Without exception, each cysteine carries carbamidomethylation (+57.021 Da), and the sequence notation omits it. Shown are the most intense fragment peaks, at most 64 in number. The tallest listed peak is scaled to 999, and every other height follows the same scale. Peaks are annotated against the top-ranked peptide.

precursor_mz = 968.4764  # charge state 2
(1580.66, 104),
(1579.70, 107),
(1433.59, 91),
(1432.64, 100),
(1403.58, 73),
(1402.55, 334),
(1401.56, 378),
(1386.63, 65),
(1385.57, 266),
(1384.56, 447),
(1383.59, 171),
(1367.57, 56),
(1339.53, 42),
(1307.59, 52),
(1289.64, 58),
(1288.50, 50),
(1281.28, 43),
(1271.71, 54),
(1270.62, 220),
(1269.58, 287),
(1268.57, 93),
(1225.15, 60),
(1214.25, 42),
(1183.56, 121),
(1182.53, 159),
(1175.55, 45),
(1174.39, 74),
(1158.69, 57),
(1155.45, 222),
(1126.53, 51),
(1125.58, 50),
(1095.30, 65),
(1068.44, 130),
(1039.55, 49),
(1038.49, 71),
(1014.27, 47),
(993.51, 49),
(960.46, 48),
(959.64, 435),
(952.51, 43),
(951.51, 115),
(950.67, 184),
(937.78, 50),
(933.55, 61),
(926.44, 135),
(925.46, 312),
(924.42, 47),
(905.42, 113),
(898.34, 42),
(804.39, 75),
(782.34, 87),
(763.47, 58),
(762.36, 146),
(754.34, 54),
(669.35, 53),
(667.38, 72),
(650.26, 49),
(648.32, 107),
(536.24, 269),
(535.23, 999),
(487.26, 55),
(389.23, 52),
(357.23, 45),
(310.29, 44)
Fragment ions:
| m/z | ion |
|---|---|
| 310.29 | y2 +YK |
| 535.23 | y4 +PQ |
| 648.32 | y5 +I |
| 762.36 | y6 +N |
| 925.46 | y7 +Y |
| 1038.49 | y8 +I |
| 1125.58 | y9 +S |
| 1182.53 | y10 +G |
| 1269.58 | y11 +S |
| 1432.64 | y12 +Y |
| 1579.70 | y13 +F |
| 357.23 | b3 +QDI |
| 667.38 | b5 +FY |
| 754.34 | b6 +S |
| 898.34 | b8 +GS |
| 1174.39 | b10 +IY |
| 1288.50 | b11 +N |
| 1401.56 | b12 +I |
| 487.26 | b4-NH3 |
| 650.26 | b5-NH3 |
| 993.51 | b9-H2O |
| 1383.59 | b12-H2O |
| 1384.56 | b12-NH3 |
| 959.64 | parent-H2O 2+ |
| 536.24 | y4 iso1 |
| 763.47 | y6 iso1 |
| 926.44 | y7 iso1 |
| 1039.55 | y8 iso1 |
| 1175.55 | b10 iso1 |
| 1183.56 | y10 iso1 |
| 1270.62 | y11 iso1 |
| 1385.57 | b12-NH3 iso1 |
| 1402.55 | b12 iso1 |
| 1433.59 | y12 iso1 |
| 1580.66 | y13 iso1 |
Best hit: QDIFYSGSIYNIPQYK
Match probability: 0.99
Modifications: none
Formula: C91H130N20O27
Theoretical neutral mass: 1934.9414 Da
Explained intensity: 74%
Backbone bonds with an ion: 11 of 15
Precursor neutral mass: 1934.938 Da
Order not shown by the fragments: Q1-I3, P13-Q14, Y15-K16

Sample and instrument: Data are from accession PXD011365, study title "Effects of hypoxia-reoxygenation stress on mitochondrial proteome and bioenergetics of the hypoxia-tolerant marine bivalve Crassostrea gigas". The sample was taken from Magallana gigas. Experimental condition: material: gill mitochondria; extract: phosphoprotein-enriched mitochondrial proteins. Cleaved with trypsin. Fragments were measured at unit resolution, so match them within 0.5 m/z.